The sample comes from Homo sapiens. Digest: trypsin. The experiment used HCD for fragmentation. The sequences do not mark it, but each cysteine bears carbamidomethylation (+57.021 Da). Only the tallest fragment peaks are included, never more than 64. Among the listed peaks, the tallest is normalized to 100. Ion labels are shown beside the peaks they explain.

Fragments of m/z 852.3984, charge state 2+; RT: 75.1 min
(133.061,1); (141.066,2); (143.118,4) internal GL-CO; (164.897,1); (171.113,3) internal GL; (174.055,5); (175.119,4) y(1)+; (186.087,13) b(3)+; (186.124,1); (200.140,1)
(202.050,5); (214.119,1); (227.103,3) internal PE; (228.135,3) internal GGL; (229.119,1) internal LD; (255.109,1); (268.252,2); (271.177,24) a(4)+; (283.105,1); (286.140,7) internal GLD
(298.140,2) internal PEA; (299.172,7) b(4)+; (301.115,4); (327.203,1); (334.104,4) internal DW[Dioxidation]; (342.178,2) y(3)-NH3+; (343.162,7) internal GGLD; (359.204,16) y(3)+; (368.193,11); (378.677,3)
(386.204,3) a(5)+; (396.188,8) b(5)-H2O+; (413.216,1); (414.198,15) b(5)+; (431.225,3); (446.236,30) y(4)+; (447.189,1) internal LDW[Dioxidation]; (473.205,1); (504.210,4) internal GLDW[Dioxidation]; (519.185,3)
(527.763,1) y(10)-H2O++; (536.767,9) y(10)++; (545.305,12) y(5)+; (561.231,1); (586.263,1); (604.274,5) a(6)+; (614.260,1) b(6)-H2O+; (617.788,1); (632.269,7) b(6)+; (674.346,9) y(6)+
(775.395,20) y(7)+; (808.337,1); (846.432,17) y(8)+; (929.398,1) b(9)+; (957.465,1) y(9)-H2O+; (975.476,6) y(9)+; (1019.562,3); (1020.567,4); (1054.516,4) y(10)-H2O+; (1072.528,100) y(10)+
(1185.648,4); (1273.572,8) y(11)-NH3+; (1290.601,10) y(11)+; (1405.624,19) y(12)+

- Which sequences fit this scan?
  AGGLDW[Dioxidation]PEATEVSPSR [fairly confident]

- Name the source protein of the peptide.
  Plakophilin-3 (PKP3, Q9Y446), residues 226 to 241.

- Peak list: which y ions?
  y1, y3, y4, y5, y6, y7, y8, y9, y10, y11 and y12.

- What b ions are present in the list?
  b3, b4, b5, b6 and b9.